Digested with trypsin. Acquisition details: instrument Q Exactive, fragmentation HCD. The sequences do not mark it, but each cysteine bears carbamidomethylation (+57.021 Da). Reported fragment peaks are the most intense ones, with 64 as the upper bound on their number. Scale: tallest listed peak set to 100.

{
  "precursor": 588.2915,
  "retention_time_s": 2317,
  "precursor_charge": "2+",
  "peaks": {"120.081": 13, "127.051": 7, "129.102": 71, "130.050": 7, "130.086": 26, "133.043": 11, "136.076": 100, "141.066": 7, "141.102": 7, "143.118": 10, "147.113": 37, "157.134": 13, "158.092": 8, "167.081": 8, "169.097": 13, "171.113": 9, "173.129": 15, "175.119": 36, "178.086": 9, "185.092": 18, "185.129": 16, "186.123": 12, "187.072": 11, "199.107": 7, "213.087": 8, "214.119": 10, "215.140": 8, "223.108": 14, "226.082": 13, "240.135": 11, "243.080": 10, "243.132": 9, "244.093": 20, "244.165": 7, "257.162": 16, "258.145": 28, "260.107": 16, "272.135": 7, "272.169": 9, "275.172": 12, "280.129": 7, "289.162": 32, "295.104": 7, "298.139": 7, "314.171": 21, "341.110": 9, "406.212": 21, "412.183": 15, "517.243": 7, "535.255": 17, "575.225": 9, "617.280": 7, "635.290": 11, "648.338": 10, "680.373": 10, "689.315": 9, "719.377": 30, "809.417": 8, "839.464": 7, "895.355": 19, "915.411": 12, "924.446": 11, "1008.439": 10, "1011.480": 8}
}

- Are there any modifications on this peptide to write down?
  No, nothing to report.

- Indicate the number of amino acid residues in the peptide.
  It has 11 residues.

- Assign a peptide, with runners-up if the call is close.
  GGENVAIEMQK
Estimated confidence: 99%
Not ruled out: nothing close

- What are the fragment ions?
  129.10: y1-18
130.09: y1-17
147.11: y1
226.08: b3-18
244.09: b3
257.16: y2-18
258.15: y2-17
275.17: y2
314.17: AIE internal
341.11: b4-17
406.21: y3
517.24: y4-18
535.26: y4
648.34: y5
719.38: y6